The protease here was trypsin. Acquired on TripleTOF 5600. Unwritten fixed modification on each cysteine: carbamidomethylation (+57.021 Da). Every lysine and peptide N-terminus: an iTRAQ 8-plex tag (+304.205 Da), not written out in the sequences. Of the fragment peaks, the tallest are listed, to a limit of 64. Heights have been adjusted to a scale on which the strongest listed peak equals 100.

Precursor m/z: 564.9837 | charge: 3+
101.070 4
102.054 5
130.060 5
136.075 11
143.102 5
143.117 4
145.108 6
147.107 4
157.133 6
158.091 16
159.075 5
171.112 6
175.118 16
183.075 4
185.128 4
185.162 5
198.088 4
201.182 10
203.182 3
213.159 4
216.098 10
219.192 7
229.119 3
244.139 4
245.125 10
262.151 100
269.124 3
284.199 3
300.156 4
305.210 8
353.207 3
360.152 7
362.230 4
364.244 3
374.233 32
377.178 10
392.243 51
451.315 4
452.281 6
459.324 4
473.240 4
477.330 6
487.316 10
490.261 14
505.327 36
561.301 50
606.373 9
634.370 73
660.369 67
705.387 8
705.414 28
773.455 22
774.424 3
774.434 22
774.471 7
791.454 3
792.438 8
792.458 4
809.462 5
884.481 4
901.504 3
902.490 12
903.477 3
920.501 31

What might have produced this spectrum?
SIEASQIVALDSR
Match confidence: high
Other candidates: none close

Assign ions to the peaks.
101.070 is Q immonium, 102.054 is E immonium, 143.117 is internal VA-CO, 157.133 is internal AL-CO, 158.091 is y1-NH3, 159.075 is internal AS, 171.112 is internal VA, 175.118 is y1, 185.128 is internal AL, 198.088 is internal SQ-H2O, 213.159 is internal IV, 216.098 is internal SQ, 229.119 is internal LD, 244.139 is y2-H2O, 245.125 is y2-NH3, 262.151 is y2, 284.199 is internal IVA, 300.156 is internal ALD, 305.210 is whole tag, 360.152 is y3-NH3, 364.244 is a1, 377.178 is y3, 392.243 is b1, 473.240 is y4-NH3, 477.330 is a2, 487.316 is b2-H2O, 490.261 is y4, 505.327 is b2, 561.301 is y5, 606.373 is a3, 634.370 is b3, 660.369 is y6, 705.414 is b4, 773.455 is y7, 774.434 is b5-H2O, 792.438 is b5, 884.481 is y8-NH3, 901.504 is y8, 902.490 is b6-H2O, 903.477 is b6-NH3, 920.501 is b6

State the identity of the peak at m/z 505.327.
Peak m/z 505.327 -> b2: the first 2 residues (SI), charge 1+.

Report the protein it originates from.
Leucine aminopeptidase (Ahy_B09g099503, A0A444XUU8), residues 508 to 520; it is shared, with other genes numbering 1.